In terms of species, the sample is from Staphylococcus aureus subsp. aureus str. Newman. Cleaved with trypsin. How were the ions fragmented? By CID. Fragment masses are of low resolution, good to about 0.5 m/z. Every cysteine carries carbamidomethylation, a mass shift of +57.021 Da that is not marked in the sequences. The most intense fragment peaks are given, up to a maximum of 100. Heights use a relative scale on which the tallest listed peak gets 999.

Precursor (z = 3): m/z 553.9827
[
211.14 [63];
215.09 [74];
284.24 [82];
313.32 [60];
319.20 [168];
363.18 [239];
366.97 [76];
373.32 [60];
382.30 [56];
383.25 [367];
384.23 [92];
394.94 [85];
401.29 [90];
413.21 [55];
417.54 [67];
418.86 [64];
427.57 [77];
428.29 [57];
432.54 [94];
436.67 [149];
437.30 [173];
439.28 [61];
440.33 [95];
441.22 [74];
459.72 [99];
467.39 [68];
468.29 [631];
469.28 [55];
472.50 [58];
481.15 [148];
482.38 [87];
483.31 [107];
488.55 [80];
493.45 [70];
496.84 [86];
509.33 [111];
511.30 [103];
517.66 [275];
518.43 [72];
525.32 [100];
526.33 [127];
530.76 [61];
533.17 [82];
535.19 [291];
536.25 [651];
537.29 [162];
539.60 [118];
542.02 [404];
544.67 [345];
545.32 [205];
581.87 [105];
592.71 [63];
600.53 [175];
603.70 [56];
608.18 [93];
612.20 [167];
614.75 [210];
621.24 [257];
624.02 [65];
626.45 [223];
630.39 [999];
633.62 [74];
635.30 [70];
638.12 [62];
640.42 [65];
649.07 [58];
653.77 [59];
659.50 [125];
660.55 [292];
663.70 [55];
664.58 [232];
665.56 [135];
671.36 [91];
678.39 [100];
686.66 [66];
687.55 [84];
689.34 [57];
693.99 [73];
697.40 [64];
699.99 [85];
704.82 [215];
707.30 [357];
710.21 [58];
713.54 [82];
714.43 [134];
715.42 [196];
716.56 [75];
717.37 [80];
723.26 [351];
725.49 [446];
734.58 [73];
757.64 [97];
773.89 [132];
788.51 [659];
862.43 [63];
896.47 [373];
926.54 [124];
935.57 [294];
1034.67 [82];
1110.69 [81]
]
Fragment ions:
630.39 y11++
788.51 y7+
468.29 y8++
725.49 b7+
383.25 b4-H2O+
707.30 b13++
723.26 y13++
935.57 y8+
660.55 y6+
363.18 b7++
626.45 b6+
545.32 y5+
319.20 y3+
773.89 y14++
581.87 y10++
757.64 b14++
384.23 b4-H2O+ iso1
401.29 b4+
394.94 y7++
284.24 b3-H2O+
1034.67 y9+
373.32 a4+
ID: ITSVPQVFQDILATK (prob. 0.99)
Mods: none
Molecular formula: C76H126N18O23
Error: +1.2 ppm
Explained intensity: 40%
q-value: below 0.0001
Source protein: Uncharacterized protein (NWMN_2436, A0A0H3KAK9)
Measured neutral mass: 1658.926 Da